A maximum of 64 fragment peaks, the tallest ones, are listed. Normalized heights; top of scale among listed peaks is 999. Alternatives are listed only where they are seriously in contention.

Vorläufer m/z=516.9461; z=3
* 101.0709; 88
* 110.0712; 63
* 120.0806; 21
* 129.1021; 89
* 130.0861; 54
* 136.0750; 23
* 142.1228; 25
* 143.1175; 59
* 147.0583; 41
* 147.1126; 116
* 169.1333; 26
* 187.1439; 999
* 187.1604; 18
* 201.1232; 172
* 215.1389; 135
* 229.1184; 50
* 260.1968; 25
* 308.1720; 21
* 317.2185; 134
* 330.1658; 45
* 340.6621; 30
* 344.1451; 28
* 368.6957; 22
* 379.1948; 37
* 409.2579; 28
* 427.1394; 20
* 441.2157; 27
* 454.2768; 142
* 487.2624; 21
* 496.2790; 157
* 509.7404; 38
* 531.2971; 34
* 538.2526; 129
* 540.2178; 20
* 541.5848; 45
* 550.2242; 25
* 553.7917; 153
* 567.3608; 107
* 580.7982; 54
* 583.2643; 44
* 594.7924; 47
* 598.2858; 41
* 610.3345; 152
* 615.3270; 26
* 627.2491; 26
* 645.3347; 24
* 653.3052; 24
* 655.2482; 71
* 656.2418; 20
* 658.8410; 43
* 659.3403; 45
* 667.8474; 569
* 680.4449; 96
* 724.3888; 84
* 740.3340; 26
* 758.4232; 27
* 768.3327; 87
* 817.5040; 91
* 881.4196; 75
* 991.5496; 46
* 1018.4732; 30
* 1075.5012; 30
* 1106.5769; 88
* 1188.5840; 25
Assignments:
110.0712	imm H
129.1021	y(1)-H2O
130.0861	y(1)-NH3
147.1126	y(1)
187.1439	a(2)
201.1232	int. LD-CO
215.1389	b(2)
229.1184	int. LD
260.1968	y(2)
308.1720	int. IHG
317.2185	y(3)
330.1658	b(3)
344.1451	int. DID
409.2579	y(7)^2
427.1394	int. DC(+71.04)H
454.2768	y(4)
496.2790	y(8)^2
553.7917	y(9)^2
567.3608	y(5)
610.3345	y(10)^2
658.8410	y(11)-H2O^2
659.3403	y(11)-NH3^2
667.8474	y(11)^2
680.4449	y(6)
724.3888	y(12)^2
817.5040	y(7)
991.5496	y(8)
1106.5769	y(9)
Peptide: TLDIDC(+71.04)HIIHGIK
Est. probability: 90%
Other contenders: none found
Elemental formula: C68H113N19O20S
Calculated monoisotopic mass: 1547.8130 Da
Mass error: +2.2 ppm
Explained intensity: 73%
Bonds covered: 12 of 12
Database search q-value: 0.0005
Protein's organism: Akkermansia muciniphila
Observed mass: 1547.816 Da
Order not fixed by the main ion series: none

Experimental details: Species sampled: Akkermansia muciniphila ATCC BAA-835. Recorded for this sample: strain: MucT (ATCC BAA-835); material: cells; medium: basal medium; treatment: vehicle control; time: 12 h. The digestion used trypsin. Spectra were recorded on Orbitrap Exploris 480 using HCD fragmentation.